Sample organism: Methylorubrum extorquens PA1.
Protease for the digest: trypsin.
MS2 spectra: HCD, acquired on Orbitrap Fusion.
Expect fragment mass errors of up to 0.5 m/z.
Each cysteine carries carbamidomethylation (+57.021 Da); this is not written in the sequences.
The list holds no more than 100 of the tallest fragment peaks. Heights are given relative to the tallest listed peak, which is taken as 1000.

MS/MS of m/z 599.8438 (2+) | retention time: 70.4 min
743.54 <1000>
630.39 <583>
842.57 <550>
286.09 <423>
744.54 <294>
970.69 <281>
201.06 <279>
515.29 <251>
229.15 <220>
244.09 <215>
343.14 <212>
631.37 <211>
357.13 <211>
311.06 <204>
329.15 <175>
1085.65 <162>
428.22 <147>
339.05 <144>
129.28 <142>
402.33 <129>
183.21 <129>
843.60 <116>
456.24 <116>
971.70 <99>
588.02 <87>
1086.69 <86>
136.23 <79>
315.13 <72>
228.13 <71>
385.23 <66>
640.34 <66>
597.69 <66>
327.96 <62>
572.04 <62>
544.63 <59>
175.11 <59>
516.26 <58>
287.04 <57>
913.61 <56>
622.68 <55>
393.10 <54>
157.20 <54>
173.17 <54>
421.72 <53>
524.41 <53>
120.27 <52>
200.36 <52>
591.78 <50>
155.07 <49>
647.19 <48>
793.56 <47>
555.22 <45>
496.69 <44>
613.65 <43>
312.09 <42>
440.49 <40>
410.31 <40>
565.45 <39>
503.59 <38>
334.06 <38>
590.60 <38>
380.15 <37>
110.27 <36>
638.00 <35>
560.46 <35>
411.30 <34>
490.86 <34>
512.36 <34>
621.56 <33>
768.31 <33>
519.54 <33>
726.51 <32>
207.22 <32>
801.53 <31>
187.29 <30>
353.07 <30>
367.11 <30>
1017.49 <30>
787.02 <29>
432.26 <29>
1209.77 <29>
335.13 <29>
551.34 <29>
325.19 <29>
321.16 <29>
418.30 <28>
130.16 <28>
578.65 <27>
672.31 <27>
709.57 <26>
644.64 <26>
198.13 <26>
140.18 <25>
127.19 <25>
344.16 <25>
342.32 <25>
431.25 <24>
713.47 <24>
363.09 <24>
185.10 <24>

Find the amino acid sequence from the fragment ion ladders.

The 2+ precursor at m/z 599.8438 corresponds to a neutral mass of 1197.673 Da.

Here is the y series, read from the C-terminus and starting from water plus a proton (19.018):
y1 175.11: +156.09 = R
y3 402.33: +227.22 = a gap that could be A + R, or K/Q + V, or L/I + N
y4 515.29: +112.96 = L/I
y5 630.39: +115.10 = D
y6 743.54: +113.15 = L/I
y7 842.57: +99.03 = V
y8 913.61: +71.04 = A
y9 970.69: +57.08 = G
y10 1085.65: +114.96 = D
End of the y ladder to MH+: 113.03 = L/I

b ladder, starting at 1.007 for a proton, read from the N-terminus:
b2 229.15: +228.14 = a gap that could be D + L/I, or E + V, or M + P, or N + N
b3 286.09: +56.94 = G
b4 357.13: +71.04 = A
b5 456.24: +99.11 = V

These steps get as far as LDGAVLDL[227.22 Da]R, leaving the gaps open. I and L are not distinguished.

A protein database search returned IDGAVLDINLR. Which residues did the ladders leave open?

- NL: calculated 227.127, observed 227.22
Whole peptide: calculated 1197.672 Da, measured 1197.673.

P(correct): 99%
Fragment annotation:
* 157.20 = y1-18
* 175.11 = y1
* 201.06 = a2
* 229.15 = b2
* 286.09 = b3
* 329.15 = a4
* 339.05 = b4-18
* 357.13 = b4
* 385.23 = y3-17
* 402.33 = y3
* 428.22 = a5
* 456.24 = b5
* 515.29 = y4
* 516.26 = y4 iso1
* 551.34 = b6-18
* 630.39 = y5
* 631.37 = y5 iso1
* 726.51 = y6-17
* 743.54 = y6
* 744.54 = y6 iso1
* 842.57 = y7
* 843.60 = y7 iso1
* 913.61 = y8
* 970.69 = y9
* 971.70 = y9 iso1
* 1085.65 = y10
* 1086.69 = y10 iso1